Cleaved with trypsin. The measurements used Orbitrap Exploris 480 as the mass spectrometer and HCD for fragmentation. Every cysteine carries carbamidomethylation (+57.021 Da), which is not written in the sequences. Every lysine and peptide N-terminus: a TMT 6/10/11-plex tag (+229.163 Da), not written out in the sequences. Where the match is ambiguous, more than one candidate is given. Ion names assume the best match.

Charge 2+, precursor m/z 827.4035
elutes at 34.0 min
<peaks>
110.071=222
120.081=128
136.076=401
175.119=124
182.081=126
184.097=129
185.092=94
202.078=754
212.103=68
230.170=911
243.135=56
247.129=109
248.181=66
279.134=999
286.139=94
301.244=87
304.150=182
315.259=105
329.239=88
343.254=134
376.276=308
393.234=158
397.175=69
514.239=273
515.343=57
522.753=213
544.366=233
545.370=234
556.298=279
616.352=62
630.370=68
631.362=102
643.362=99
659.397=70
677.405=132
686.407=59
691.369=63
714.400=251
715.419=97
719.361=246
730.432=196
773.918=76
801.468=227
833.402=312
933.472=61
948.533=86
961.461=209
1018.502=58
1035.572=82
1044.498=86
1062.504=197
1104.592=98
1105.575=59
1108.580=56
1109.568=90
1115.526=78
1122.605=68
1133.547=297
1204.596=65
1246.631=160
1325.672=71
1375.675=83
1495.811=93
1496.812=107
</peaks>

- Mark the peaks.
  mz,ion
136.08,imm(Y)
182.08,y1
230.17,intact tag
279.13,y2
393.23,b1
556.30,b2
691.37,a3
719.36,b3
833.40,b4
933.47,a5
961.46,b5
1044.50,b6-H2O
1062.50,b6
1133.55,b7
1246.63,b8
1375.68,b9

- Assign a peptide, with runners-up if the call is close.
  {"YYYNQTALEPY": "confident, 99%"}

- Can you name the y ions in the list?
  y1 and y2.

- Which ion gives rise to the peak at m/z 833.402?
  Ion b4 is the peak at m/z 833.402: the first 4 residues (YYYN), charge 1+.

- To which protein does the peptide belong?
  Porin (EU348_17220, A0A411DR30, Chryseobacterium indologenes), residues 287 to 297.

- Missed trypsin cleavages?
  No.